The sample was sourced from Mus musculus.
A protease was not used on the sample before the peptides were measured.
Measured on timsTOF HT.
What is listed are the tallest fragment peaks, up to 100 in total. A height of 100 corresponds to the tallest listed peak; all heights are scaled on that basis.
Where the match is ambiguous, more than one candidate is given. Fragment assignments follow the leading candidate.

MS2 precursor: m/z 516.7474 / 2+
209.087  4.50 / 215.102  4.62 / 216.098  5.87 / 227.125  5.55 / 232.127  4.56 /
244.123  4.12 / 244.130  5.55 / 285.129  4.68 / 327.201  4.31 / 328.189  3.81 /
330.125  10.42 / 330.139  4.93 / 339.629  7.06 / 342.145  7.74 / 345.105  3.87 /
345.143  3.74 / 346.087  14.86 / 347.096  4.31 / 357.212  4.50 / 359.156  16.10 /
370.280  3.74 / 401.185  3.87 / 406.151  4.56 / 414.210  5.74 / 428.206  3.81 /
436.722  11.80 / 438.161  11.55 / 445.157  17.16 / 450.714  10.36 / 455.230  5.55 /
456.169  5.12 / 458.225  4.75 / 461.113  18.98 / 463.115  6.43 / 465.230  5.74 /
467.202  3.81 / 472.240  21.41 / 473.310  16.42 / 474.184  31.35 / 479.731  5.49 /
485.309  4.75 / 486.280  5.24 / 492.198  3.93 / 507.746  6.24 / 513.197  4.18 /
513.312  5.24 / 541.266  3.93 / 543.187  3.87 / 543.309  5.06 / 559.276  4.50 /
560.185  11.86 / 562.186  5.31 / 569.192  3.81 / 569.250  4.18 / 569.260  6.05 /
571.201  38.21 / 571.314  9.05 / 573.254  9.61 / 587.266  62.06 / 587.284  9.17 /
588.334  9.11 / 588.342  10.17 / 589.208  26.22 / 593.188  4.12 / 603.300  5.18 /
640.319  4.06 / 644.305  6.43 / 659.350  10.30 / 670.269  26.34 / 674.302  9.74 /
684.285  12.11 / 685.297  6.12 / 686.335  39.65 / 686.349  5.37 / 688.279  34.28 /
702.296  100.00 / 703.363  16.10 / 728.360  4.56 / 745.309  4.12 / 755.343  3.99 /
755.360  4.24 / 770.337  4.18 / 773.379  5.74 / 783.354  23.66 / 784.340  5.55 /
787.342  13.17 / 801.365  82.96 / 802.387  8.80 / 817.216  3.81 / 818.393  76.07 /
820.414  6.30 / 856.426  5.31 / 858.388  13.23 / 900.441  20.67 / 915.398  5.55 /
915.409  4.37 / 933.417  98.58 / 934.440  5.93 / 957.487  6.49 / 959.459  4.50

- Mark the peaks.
  933.417 is y9, 801.365 is b7, 818.393 is y8, 686.335 is y7-NH3, 688.279 is b6, 474.184 is DDDK internal, 670.269 is b6-H2O, 783.354 is b7-H2O, 472.240 is DDKI internal, 900.441 is b8, 461.113 is DDDD internal, 445.157 is b4, 473.310 is y5, 359.156 is DDK internal, 703.363 is y7, 346.087 is DDD internal, 560.185 is b5, 330.125 is b3, 450.714 is b8 2+, 588.334 is y6, 571.314 is y6-NH3, 507.746 is prec-H2O 2+, 244.130 is DK internal, 784.340 is b7-NH3, 215.102 is b2, 232.127 is y3, 357.212 is DKI internal, 915.409 is y9-H2O, 327.201 is y4-H2O, 401.185 is b7 2+

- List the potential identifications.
  #1 VDDDDKIVGG - high, 99%